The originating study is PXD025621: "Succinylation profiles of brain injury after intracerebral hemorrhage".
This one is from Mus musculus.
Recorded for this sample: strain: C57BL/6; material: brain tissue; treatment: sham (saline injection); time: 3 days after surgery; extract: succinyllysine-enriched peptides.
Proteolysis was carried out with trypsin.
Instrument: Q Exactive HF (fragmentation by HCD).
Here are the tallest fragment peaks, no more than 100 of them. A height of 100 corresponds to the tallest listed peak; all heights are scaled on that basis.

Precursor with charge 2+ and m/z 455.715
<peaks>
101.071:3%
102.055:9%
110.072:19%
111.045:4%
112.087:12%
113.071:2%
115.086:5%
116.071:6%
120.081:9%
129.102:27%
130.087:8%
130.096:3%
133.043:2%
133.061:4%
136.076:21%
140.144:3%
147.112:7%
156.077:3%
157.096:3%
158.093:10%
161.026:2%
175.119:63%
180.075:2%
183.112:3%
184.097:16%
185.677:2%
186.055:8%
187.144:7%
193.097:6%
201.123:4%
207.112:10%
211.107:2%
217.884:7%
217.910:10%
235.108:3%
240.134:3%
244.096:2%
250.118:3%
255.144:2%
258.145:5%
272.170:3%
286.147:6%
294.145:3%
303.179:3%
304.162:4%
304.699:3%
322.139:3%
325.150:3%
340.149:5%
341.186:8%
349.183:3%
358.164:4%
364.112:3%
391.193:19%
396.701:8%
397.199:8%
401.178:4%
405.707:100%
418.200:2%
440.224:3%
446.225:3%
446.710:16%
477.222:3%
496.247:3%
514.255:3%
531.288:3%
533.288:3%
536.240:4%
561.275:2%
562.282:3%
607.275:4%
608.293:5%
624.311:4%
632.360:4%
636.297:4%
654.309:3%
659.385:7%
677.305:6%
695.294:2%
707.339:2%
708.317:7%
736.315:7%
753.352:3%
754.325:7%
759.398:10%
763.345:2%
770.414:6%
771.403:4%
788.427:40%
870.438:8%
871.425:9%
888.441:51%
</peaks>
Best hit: FSGK[Succinyl]SER (possible); or ENYLSER (unlikely)
Different peptides fit this precursor.
Observed mass: 909.415 Da
Peak assignments under the best match:
102.06: imm(E)
112.09: imm(R-17)
120.08: imm(F)
158.09: y1-17
175.12: y1
207.11: a2
235.11: b2
286.15: y2-18
304.16: y2
391.19: y3
446.71: prec-18(2+)
607.28: b5
708.32: a6
736.32: b6